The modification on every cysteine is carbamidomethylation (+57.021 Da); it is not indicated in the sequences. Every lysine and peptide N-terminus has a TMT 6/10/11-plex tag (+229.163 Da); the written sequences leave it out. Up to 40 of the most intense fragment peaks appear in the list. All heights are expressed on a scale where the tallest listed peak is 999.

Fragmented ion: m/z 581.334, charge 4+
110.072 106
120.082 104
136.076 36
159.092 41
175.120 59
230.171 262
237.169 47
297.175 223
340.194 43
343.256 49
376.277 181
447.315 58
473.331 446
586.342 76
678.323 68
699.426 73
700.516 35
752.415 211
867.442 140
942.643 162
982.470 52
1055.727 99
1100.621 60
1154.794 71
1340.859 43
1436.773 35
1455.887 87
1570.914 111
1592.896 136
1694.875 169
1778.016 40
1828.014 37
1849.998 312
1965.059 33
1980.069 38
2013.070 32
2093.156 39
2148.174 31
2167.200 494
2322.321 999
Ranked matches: {"IKLELVGEDDAADPK and a sodium ion in place of a proton (+21.982 Da), position not fixed by the fragments": "90%"}
Source protein: ABC-type transporter, periplasmic component: HAAT family (livK2, Q0K7B6)
Organism: Cupriavidus necator
Identified fragments: 2322.321 = precursor, 473.331 = y2, 1849.998 = b13, 230.171 = whole tag, 376.277 = y1, 942.643 = b4, 867.442 = y6, 1592.896 = b10, 1055.727 = b5, 1455.887 = b9, 1154.794 = b6, 982.470 = y7, 343.256 = b1, 237.169 = y2^2, 1340.859 = b8, 1980.069 = y14, 700.516 = b2

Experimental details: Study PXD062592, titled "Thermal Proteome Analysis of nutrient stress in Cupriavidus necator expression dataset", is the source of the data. Sample from Cupriavidus necator H16. Conditions of this sample: strain: H16; material: cells. enzyme=trypsin. Data were collected on Q Exactive. Processing: isotope clusters collapsed and converted to charge 1; other peaks left as measured.